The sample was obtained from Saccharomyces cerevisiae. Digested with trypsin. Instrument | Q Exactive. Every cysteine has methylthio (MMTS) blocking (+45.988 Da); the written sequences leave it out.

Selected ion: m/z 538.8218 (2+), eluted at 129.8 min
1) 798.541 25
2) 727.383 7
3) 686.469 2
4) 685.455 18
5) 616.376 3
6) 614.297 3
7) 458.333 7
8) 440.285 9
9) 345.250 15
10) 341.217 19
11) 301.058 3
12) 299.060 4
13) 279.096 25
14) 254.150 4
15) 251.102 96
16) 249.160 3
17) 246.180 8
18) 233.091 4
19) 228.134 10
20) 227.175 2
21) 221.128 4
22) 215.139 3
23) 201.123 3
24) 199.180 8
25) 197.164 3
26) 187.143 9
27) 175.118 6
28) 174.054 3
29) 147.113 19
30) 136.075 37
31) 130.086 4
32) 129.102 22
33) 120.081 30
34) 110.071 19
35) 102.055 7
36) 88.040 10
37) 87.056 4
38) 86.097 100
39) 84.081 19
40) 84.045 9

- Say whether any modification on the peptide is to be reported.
  None to report.

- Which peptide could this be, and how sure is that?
  1) DYLNLIVVK | almost certain, 99%

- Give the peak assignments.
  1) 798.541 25 y7
2) 727.383 7 ?
3) 686.469 2 ?
4) 685.455 18 y6
5) 616.376 3 ?
6) 614.297 3 ?
7) 458.333 7 y4
8) 440.285 9 int(NLIV)
9) 345.250 15 y3
10) 341.217 19 int(LNL)
11) 301.058 3 ?
12) 299.060 4 ?
13) 279.096 25 b2
14) 254.150 4 ?
15) 251.102 96 a2
16) 249.160 3 ?
17) 246.180 8 y2
18) 233.091 4 ?
19) 228.134 10 int(LN)
20) 227.175 2 int(LI)
21) 221.128 4 ?
22) 215.139 3 ?
23) 201.123 3 ?
24) 199.180 8 int(LI-CO)
25) 197.164 3 ?
26) 187.143 9 ?
27) 175.118 6 ?
28) 174.054 3 ?
29) 147.113 19 y1
30) 136.075 37 Imm-Y
31) 130.086 4 y1-NH3
32) 129.102 22 y1-H2O
33) 120.081 30 ?
34) 110.071 19 ?
35) 102.055 7 ?
36) 88.040 10 a1
37) 87.056 4 Imm-N
38) 86.097 100 Imm-L/I
39) 84.081 19 Imm-K-NH3
40) 84.045 9 ?

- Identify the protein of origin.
  Exocyst complex component SEC6 (SEC6, P32844), residues 421 to 429.

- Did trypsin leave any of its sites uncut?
  No.

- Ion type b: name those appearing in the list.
  b2.

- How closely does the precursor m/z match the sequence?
  Expected m/z 538.8211; deviation +1.2 ppm.